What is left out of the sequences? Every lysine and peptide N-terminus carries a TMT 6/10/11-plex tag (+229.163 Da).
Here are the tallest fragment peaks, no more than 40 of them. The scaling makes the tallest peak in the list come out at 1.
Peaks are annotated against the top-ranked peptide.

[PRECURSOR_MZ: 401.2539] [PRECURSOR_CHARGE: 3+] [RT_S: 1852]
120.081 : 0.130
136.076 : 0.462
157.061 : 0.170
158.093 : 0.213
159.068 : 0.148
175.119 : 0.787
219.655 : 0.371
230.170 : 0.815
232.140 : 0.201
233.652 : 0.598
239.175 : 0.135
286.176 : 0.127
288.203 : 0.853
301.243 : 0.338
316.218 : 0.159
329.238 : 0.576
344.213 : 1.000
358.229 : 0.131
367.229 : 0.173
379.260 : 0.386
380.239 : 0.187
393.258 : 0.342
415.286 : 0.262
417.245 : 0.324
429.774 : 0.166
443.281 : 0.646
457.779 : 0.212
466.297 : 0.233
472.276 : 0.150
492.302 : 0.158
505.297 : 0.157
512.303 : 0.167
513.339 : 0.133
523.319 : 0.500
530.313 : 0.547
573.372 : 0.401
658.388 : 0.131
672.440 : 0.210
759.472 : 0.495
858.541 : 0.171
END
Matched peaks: 175.119: y1 +R | 288.203: y2 +L | 417.245: y3 +E | 329.238: b1 +V | 158.093: y1-NH3 | 301.243: a1 | 120.081: Imm-F | 230.170: whole tag
Rank 1: VVFPLELR
Assignment confidence: 98%
Error: -2.9 ppm | Explained intensity: 30% | Bonds covered: 4 of 7 | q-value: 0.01 | Protein match: Ubiquitin carboxyl-terminal hydrolase 12/46 homolog (Usp12-46, Q9VCT9) | Position in protein: 330-337 | Organism: Drosophila melanogaster | Measured neutral mass: 1200.740 Da | Order not shown by the fragments: V2-L5

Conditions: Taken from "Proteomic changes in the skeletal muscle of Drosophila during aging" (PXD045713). Sample origin: Drosophila melanogaster. The sample: run type: fraction series; strain: w1118; material: thorax (skeletal muscle), male; mixed conditions: age 1 week and 8 weeks; fraction: 15. The digest was prepared with trypsin. Precursors were fragmented using HCD; instrument: Orbitrap Fusion.